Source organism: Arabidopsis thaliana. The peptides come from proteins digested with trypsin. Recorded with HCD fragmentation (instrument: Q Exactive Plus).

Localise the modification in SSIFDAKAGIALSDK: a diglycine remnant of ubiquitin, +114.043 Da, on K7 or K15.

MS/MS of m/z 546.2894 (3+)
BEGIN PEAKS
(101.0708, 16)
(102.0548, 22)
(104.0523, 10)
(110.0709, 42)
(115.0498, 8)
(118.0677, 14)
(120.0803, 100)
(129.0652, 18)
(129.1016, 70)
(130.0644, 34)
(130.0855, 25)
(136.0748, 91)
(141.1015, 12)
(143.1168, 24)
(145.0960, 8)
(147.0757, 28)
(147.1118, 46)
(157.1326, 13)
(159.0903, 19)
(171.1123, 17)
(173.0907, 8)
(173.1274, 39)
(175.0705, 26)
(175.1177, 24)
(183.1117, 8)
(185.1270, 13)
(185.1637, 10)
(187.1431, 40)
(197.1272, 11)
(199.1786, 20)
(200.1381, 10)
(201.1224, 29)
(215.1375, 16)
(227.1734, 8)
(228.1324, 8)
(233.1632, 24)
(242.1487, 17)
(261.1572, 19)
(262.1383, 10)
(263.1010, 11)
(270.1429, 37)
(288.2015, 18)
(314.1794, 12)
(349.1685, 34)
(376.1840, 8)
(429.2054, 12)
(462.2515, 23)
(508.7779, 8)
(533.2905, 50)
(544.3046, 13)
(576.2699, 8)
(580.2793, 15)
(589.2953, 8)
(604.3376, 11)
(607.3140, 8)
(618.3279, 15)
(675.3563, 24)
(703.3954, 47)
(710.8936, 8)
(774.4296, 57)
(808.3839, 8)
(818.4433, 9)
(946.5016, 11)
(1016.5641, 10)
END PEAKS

The modification must be on K7, not on K15, to fit y5 at 533.2905, y7 at 703.3954 and y8 at 774.4296. Site assignment: K7 (SSIFDAK[+114.0429]AGIALSDK).

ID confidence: near certain
Assignments: imm(F) = 120.08, y1-H2O = 129.10, y1-NH3 = 130.09, a2 = 147.08, y1 = 147.11, b2 = 175.07, internal AGI = 242.15, y2 = 262.14, b3-H2O = 270.14, y3 = 349.17, internal IFD = 376.18, internal DAK[+114.0429] = 429.21, y4 = 462.25, y5 = 533.29, y10 2+ = 544.30, internal FDAK[+114.0429] = 576.27, y12 2+ = 675.36, y7 = 703.40, y8 = 774.43, y9 = 1016.56